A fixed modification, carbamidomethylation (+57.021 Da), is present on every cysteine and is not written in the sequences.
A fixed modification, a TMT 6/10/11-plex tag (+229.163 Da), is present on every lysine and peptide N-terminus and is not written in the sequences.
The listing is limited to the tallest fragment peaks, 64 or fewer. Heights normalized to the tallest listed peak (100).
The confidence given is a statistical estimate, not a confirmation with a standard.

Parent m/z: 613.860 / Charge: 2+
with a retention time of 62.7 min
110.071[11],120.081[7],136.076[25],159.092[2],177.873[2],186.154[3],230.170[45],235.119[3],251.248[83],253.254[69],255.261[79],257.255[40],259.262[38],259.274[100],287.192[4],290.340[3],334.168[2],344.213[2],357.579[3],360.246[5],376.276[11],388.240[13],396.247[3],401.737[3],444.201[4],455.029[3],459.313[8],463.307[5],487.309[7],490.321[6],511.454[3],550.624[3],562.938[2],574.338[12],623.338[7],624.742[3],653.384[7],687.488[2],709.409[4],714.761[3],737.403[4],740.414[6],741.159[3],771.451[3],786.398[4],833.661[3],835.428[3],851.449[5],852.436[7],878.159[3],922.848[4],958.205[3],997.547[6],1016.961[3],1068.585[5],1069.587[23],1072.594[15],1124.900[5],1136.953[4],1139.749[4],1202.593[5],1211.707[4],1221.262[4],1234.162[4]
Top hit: GTVSYNK 90%
PTMs: only the fixed ones; Source protein: Aminopeptidase (MGAL_10B019629, A0A8B6D196); Residues: 145-151; Precursor neutral mass: 1225.705 Da; Residues whose order the peaks leave open: none
Annotated peaks:
136.076,Imm-Y
230.170,intact tag
287.192,b1
360.246,a2
376.276,y1
388.240,b2
459.313,a3
487.309,b3
490.321,y2
574.338,b4
653.384,y3
709.409,a5
737.403,b5
740.414,y4
851.449,b6

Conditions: The material is from Mytilus galloprovincialis. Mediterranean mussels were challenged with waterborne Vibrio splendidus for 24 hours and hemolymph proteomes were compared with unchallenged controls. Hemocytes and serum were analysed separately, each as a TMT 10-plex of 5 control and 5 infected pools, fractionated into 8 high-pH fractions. Sample conditions: run type: fraction series; material: hemocytes; tmt mix: 5 control and 5 Vibrio splendidus infected pools; fraction: high pH fraction 5. Protein digestion was performed with trypsin. Run on LTQ Orbitrap Elite.